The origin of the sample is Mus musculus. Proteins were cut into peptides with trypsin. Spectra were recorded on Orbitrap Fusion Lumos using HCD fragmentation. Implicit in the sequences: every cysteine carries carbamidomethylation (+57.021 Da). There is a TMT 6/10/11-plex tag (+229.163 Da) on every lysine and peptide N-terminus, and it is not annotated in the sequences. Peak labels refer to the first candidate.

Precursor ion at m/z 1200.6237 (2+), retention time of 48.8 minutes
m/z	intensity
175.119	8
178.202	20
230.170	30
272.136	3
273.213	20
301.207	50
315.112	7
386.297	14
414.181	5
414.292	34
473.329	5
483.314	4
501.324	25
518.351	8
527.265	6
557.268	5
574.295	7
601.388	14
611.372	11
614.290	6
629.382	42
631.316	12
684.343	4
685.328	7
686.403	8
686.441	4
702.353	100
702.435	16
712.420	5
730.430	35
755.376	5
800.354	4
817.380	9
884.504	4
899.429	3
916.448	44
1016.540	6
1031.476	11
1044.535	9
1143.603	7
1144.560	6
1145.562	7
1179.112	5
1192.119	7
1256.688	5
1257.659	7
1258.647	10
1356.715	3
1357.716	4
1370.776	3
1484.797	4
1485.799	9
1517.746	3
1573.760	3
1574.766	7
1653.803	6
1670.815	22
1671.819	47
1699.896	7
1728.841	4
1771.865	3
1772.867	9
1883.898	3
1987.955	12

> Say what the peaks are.
175.119  y1+ +R
574.295  y5+
631.316  y6+ +G
702.353  y7+ +A
817.380  y8+ +D
916.448  y9+ +V
1031.476  y10+ +D
1144.560  y11+ +L
1356.715  y13+ +VL
1573.760  y15+ +GC
1670.815  y16+ +P
1771.865  y17+ +T
301.207  b1+ +A
414.292  b2+ +I
501.324  b3+ +S
629.382  b4+ +Q
730.430  b5+ +T
884.504  b7+ +PG
1044.535  b8+ +C
1143.603  b9+ +V
1256.688  b10+ +L
1484.797  b12+ +LD
272.136  y2-NH3+
557.268  y5-NH3+
614.290  y6-NH3+
684.343  y7-H2O+
685.328  y7-NH3+
800.354  y8-NH3+
899.429  y9-NH3+
1653.803  y16-NH3+
483.314  b3-H2O+
611.372  b4-H2O+
712.420  b5-H2O+
273.213  a1+
386.297  a2+
473.329  a3+
601.388  a4+
702.435  a5+
1016.540  a8+
1192.119  parent-NH3++
315.112  int PGC
414.181  int PGCV
527.265  int PGCVL
230.170  whole tag
1145.562  y11+ M+1
1357.716  y13+ M+1

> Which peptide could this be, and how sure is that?
AISQTPGCVLLDVDAGPSTNR (prob. 99%)

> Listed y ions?
y1, y5, y6, y7, y8, y9, y10, y11, y13, y15, y16 and y17.

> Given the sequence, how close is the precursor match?
The theoretical value, m/z 1200.6232, yields a relative error of +0.5 ppm.